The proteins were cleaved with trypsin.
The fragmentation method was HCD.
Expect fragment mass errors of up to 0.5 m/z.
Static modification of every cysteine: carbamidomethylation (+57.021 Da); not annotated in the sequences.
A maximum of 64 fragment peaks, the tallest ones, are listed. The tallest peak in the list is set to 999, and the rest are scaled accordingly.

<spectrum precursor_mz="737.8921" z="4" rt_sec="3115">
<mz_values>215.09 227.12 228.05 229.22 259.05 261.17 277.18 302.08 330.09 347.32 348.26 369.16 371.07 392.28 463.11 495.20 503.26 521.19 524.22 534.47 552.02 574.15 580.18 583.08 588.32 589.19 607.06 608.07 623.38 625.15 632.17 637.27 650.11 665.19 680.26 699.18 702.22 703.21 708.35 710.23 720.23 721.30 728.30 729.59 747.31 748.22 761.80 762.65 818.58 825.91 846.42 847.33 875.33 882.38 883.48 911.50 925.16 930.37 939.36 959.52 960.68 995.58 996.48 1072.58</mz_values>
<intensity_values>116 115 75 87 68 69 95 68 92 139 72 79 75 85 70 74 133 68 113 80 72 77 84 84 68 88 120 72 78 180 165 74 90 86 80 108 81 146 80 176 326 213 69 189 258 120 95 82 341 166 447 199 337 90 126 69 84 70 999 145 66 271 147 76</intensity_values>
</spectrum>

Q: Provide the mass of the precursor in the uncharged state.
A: The neutral mass is 2947.539 Da, from (m/z − 1.00728) × 4.

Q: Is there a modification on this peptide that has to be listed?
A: None.

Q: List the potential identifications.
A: IIACLHGPERTEEELQLIVDEGVTVK
Chance of being right: 99%
Competing matches: none

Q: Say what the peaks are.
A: 227.12 [b2], 347.32 [y3], 503.26 [y5], 632.17 [y6], 708.35 [b6], 747.31 [y7], 748.22 [y7 iso1], 818.58 [b14²⁺], 846.42 [y8], 847.33 [y8 iso1], 875.33 [b15²⁺], 939.36 [b16²⁺], 959.52 [y9], 960.68 [y9 iso1], 995.58 [b17²⁺], 1072.58 [y10]

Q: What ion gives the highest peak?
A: That's b16²⁺ at m/z 939.36, in other words the first 16 residues (IIACLHGPERTEEELQ), charge 2+.

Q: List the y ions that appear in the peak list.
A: y3, y5, y6, y7, y8, y9 and y10.

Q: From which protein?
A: Transcription repressor NadR (nadR, P39667), residues 80 to 105.

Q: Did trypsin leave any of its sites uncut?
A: 1 altogether: after R10.